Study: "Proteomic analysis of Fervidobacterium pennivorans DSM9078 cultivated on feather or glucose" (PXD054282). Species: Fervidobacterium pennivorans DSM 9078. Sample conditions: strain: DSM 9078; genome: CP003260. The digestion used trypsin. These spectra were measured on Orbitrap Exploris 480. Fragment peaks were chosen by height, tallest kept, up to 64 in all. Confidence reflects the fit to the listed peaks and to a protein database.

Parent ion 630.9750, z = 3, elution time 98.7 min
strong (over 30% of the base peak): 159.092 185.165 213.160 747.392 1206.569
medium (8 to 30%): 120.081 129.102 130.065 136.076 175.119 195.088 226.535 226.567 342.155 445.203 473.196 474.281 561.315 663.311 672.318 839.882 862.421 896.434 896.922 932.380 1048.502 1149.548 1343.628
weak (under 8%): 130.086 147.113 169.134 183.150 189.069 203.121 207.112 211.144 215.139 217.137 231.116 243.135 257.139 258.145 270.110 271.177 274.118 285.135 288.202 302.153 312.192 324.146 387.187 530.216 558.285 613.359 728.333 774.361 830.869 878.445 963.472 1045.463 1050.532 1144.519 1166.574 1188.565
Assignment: VLMGFHGTWDWSWIR
Match confidence: 99%
Molecular formula: C91H123N23O20S
Calculated mass: 1889.9035 Da
Error: -0.2 ppm
Matched intensity: 70%
Source protein: ABC-type sugar transport system, periplasmic component (Ferpe_0452, H9UAP9)
Neutral mass: 1889.903 Da
Order taken from the database: V1-L2, G4-F5
Assigned peaks:
120.081,Imm-F
159.092,Imm-W
175.119,y1
185.165,a2
189.069,int(MG)
195.088,int(HG)
213.160,b2
257.139,int(FH-CO)
271.177,y2-NH3
274.118,int(WS)
285.135,int(FH)
288.202,y2
302.153,int(LMG)
342.155,int(GFH)
473.196,int(MGFH)
474.281,y3
561.315,y4
663.311,y10-H2O++
672.318,y10++
747.392,y5
774.361,y12++
830.869,y13-H2O++
839.882,y13++
862.421,y6
1048.502,y7
1144.519,b10
1149.548,y8
1188.565,y9-H2O
1206.569,y9
1343.628,y10